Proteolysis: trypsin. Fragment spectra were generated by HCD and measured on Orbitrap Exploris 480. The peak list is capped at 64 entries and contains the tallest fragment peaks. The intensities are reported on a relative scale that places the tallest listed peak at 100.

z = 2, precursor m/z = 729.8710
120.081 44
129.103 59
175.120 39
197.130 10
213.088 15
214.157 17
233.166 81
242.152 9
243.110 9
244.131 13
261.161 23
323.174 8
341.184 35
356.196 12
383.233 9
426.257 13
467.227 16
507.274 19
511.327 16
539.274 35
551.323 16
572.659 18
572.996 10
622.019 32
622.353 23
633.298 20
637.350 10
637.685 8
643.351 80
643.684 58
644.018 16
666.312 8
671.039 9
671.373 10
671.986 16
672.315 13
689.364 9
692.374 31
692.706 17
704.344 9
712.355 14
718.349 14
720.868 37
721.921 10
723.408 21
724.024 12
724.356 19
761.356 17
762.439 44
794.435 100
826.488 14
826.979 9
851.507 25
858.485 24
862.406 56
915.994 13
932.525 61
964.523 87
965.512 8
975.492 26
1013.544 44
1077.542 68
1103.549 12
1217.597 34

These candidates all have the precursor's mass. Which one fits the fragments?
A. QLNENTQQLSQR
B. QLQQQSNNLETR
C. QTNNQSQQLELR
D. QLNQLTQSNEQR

Pick D, QLNQLTQSNEQR. Matched fragment ions of the b and y series: 5 for A, 3 for B, 1 for C and 9 for D.

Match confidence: 99%
Peak annotations: 175.120 (y1) | 633.298 (y5) | 761.356 (y6) | 862.406 (y7) | 975.492 (y8) | 1103.549 (y9) | 1217.597 (y10) | 242.152 (b2) | 356.196 (b3) | 467.227 (b4-NH3) | 214.157 (a2) | 720.868 (precursor-H2O++)